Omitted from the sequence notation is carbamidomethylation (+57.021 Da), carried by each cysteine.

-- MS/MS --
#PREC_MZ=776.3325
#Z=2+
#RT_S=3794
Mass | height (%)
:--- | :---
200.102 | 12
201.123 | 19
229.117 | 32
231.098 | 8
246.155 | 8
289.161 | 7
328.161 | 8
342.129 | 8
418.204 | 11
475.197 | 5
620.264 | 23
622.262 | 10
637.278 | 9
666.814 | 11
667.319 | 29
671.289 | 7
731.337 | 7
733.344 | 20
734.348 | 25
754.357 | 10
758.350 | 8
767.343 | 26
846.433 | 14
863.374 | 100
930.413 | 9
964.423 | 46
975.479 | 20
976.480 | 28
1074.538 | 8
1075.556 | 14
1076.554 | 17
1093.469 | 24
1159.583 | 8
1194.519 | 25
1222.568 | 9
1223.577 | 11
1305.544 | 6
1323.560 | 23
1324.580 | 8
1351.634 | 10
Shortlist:
1. VEQ(deam)TETPEMMEAR - secure
PTMs: deamidation on Q3
Cleavages seen: 7 of 12
Species: Homo sapiens
Neutral mass: 1550.650 Da
Residues whose order the peaks leave open: V1-E2, P7-E8, M9-E11, A12-R13
Fragment matches:
201.12	a2
229.12	b2
231.10	int Q(deam)T
246.16	y2
620.26	y5-NH3
637.28	y5
671.29	b6-H2O
767.34	parent-H2O^2
863.37	y7
964.42	y8
1093.47	y9
1194.52	y10
1305.54	y11-H2O
1323.56	y11

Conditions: The sample derives from Homo sapiens. Sample conditions: run type: fraction series; material: cell lysate tryptic digest; method: 2D SCX-RP UHPLC-MS/MS, long gradients; fraction: SCX 10 mM salt step. Digestion was done with trypsin. The experiment used HCD for fragmentation.